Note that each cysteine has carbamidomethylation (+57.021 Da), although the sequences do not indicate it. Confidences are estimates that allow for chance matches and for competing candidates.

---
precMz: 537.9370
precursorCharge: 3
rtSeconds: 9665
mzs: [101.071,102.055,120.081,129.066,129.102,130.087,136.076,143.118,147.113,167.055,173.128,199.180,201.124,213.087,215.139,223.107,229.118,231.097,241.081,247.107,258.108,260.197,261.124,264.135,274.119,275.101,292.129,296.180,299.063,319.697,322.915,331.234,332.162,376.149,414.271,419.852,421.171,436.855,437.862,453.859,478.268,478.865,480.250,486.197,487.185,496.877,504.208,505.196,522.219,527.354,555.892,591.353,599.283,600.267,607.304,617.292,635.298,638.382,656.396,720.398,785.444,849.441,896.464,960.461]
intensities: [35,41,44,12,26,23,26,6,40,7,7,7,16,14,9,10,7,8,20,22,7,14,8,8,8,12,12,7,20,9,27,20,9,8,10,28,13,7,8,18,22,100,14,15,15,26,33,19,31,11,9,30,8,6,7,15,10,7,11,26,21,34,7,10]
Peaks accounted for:
101.071 → a1
102.055 → immonium E
129.102 → y1-H2O
130.087 → y1-NH3
136.076 → immonium Y
147.113 → y1
213.087 → internal ET-H2O
215.139 → internal TL
231.097 → internal ET
258.108 → internal QE
260.197 → y2
264.135 → a2
274.119 → b2-H2O
275.101 → b2-NH3
292.129 → b2
296.180 → y5++
331.234 → y3
332.162 → internal LM(ox)A
414.271 → y4-CH4SO
421.171 → b3
478.268 → y4
480.250 → y8-H2O++
504.208 → b4-H2O
505.196 → b4-NH3
522.219 → b4
527.354 → y5-CH4SO
591.353 → y5
607.304 → a5
617.292 → b5-H2O
635.298 → b5
656.396 → y6-CH4SO
720.398 → y6
785.444 → y7-CH4SO
849.441 → y7
960.461 → y8-NH3
Suggested sequence: QYETLQEELM(ox)ALK [0.99]
PTMs: oxidation on M10; Chemical formula: C70H114N16O25S; Bond coverage: 11 of 12; Protein match: Keratin, type I cytoskeletal 9 (KRT9, P35527); Neutral mass: 1610.789 Da; Residues whose order the peaks leave open: Q1-Y2

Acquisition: The sample analysed here came from Homo sapiens. Experimental condition: material: colorectal tissue, microdissected cells (FFPE); clinical group: cancer. Fragmentation by HCD.